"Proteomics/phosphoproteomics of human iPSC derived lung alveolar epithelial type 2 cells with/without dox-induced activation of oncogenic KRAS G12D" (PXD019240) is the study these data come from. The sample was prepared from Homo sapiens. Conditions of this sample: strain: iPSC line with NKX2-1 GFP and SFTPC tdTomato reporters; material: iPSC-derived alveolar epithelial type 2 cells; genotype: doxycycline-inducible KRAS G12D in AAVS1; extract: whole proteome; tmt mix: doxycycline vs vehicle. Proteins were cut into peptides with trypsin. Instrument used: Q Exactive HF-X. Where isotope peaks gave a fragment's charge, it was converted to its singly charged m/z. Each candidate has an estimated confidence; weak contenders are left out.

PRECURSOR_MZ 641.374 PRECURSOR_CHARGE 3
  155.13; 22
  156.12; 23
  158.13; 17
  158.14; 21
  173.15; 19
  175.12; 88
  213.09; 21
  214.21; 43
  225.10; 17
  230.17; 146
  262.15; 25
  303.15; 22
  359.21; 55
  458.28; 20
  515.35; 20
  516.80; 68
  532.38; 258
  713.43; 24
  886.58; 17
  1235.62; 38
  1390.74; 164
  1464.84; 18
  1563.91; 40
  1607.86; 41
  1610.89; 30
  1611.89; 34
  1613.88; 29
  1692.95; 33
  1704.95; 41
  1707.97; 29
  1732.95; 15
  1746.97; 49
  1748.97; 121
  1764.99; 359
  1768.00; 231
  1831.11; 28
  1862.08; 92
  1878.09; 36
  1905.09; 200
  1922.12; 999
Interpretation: (tmt)-EVAK(tmt)QC(cam)TDK(tmt)R, probability 99%
Modifications: a TMT 6/10/11-plex tag on the N-terminus, a TMT 6/10/11-plex tag on K4, carbamidomethylation on C6 and a TMT 6/10/11-plex tag on K9
Chemical formula: C73[13C]12H147N20[15N]3O24S
Matched intensity: 51%
Cleavages seen: 5 of 9
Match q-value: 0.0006
Source protein: Vinculin (VCL, P18206)
Taxon: Homo sapiens
Precursor neutral mass: 1921.100 Da
Annotated peaks: y1 at 175.12, y2 at 532.38, y8 at 1464.84, y9 at 1563.91, b1 at 359.21, b2 at 458.28, b4 at 886.58, b8 at 1390.74, y2-17 at 515.35, precursor at 1922.12, intact tag at 230.17